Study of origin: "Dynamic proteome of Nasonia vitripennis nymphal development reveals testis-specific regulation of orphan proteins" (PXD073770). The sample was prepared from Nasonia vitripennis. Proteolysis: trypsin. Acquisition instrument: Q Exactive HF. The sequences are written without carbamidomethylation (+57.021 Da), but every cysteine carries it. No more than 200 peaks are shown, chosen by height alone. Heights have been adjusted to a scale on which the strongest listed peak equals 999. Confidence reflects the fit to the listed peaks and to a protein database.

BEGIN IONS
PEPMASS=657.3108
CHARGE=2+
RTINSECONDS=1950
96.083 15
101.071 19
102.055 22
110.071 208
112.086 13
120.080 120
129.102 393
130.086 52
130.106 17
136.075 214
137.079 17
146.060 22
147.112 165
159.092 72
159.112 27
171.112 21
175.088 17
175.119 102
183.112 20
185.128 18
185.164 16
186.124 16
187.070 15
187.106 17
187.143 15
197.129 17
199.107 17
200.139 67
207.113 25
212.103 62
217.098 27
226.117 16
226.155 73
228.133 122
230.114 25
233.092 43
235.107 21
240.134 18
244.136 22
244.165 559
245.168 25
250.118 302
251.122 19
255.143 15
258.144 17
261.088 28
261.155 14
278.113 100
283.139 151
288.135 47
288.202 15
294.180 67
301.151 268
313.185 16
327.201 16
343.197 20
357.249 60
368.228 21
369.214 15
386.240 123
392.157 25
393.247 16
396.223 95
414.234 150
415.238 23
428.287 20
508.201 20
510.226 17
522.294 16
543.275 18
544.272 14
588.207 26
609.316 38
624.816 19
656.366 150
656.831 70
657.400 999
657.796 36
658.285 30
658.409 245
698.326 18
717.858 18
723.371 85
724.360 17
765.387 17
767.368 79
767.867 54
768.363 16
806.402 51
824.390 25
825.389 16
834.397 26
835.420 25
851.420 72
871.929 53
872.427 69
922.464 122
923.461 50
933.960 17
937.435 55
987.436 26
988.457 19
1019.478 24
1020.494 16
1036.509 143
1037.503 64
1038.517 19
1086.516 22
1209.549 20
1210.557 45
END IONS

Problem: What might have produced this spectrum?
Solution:
1. NYNAQNSEVFK, 99%

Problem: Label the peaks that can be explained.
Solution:
mz,ion
147.112,y1
294.180,y2
393.247,y3
522.294,y4
609.316,y5
723.371,y6
851.420,y7
922.464,y8
1036.509,y9
278.113,b2
392.157,b3
129.102,y1-H2O
130.086,y1-NH3
834.397,y7-NH3
1019.478,y9-NH3
261.088,b2-NH3
250.118,a2
101.071,immonium Q
102.055,immonium E
120.080,immonium F
136.075,immonium Y
130.106,y1-H2O iso1
137.079,immonium Y iso1
251.122,a2 iso1
923.461,y8 iso1

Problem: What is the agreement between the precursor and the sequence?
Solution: m/z (calc) = 657.3097; error = +1.7 ppm.

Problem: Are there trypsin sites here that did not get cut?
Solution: Missed cleavages: none.

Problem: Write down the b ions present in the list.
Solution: b2 and b3.

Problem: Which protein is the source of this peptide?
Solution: PDZ and LIM domain protein Zasp (A0A7M7Q3I9), residues 198 to 208; the same sequence is also encoded elsewhere (other genes: 8).